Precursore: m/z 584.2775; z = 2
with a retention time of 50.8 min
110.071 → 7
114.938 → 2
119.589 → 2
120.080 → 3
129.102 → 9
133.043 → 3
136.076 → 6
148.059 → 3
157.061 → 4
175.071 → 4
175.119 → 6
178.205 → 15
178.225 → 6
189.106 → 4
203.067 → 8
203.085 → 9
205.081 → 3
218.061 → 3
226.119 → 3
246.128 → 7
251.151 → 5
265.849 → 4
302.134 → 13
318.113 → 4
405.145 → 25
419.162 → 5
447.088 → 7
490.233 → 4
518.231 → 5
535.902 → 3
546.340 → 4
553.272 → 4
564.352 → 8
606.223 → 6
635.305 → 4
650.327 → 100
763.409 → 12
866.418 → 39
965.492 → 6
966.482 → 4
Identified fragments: 175.12 = y1 +R; 553.27 = y4 +SQY; 650.33 = y5 +P; 763.41 = y6 +I; 866.42 = y7 +C; 965.49 = y8 +V; 203.07 = b2 +SD; 302.13 = b3 +V; 405.15 = b4 +C; 518.23 = b5 +I; 175.07 = a2; 490.23 = a5; 203.09 = int VC; 318.11 = int DVC; 136.08 = imm. Y
Proposed peptide: SDVCIPSQYR
Estimated probability: 0.99
Modifications: none | Chemical formula: C49H78N14O17S | Calculated mass: 1166.5390 Da | Error: +1.2 ppm | Backbone bonds with an ion: 6 of 9 | Residues the ladder does not order: S1-D2, S7-Y9

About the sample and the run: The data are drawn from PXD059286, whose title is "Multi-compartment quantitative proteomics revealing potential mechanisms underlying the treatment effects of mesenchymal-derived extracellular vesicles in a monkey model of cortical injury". The origin of the sample is Macaca mulatta. The sample: material: depleted plasma; health: cortical injury of primary motor cortex; time: 14 days after injury (before second infusion). Peptides were generated by digestion with trypsin. The fragmentation method was HCD, and the measurements were made on Orbitrap Fusion Lumos.